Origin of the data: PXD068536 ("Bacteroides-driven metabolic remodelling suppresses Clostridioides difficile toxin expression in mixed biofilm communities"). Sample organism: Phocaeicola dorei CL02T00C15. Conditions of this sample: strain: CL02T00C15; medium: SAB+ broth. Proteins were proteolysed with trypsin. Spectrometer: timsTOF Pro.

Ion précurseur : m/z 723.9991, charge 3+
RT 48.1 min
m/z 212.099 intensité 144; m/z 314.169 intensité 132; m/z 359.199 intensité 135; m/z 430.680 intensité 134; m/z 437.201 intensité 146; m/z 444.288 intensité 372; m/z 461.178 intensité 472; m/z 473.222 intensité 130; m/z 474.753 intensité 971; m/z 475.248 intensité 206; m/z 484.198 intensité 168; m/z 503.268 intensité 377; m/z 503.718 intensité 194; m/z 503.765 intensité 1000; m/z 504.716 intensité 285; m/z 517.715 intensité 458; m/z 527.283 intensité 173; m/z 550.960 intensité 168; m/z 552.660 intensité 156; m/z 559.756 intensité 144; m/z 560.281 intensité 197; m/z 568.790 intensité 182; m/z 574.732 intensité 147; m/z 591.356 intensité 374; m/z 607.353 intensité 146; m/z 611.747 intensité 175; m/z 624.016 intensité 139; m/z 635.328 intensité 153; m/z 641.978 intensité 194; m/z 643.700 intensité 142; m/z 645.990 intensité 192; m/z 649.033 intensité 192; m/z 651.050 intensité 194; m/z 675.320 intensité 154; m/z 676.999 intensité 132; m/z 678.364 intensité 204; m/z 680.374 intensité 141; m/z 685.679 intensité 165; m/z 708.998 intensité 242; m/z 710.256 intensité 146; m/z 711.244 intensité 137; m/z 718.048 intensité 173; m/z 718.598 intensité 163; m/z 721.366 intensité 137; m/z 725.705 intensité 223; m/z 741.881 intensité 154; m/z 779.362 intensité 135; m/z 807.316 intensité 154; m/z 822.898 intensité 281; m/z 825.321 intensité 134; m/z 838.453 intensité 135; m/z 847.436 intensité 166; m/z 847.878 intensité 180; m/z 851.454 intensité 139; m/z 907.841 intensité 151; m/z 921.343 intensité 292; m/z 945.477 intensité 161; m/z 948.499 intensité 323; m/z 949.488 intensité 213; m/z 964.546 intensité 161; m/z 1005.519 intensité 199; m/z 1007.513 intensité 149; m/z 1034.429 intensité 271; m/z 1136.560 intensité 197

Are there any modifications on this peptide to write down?
Nope.

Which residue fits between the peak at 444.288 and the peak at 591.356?
Gap 147.068: phenylalanine (F), residue mass 147.068.

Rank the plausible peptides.
HNDNNDPNLMGPMEFAVVR
Posterior probability: 0.99

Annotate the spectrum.
y4 444.288; b8++ 461.178; y8++ 474.753; y9++ 503.268; b9++ 517.715; y10++ 568.790; b10-NH3++ 574.732; y5 591.356; b11++ 611.747; PMEFAV internal 675.320; b6 710.256; b7 807.316; y7 851.454; b8 921.343; y8 948.499; y9 1005.519; b9 1034.429; y10 1136.560